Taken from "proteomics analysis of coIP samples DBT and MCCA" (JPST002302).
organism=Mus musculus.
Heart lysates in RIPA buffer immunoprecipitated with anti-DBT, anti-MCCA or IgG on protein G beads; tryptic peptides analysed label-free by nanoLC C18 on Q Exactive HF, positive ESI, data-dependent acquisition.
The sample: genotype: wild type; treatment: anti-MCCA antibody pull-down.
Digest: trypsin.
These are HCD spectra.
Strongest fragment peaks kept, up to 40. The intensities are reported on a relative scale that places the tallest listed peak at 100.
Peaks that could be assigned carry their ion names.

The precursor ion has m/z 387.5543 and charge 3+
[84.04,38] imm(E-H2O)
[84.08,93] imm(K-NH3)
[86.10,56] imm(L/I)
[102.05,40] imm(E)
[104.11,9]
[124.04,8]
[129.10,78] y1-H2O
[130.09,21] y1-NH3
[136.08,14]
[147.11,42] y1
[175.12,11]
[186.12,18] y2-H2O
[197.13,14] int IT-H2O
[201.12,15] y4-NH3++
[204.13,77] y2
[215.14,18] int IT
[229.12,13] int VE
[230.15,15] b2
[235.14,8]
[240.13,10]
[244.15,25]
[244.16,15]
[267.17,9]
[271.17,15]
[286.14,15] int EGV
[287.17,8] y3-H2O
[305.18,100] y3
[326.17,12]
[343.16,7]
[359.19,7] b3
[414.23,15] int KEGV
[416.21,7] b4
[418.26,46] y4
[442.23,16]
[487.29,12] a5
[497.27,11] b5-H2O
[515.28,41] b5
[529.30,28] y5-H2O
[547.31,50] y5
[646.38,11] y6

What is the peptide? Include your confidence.
TKEGVVEITGK, probability 99%

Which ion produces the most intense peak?
The signal at m/z 305.18 is annotated y3: the last 3 residues (TGK), charge 1+.

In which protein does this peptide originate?
Heat shock protein beta-1 (Hspb1, P14602), residues 117 to 127.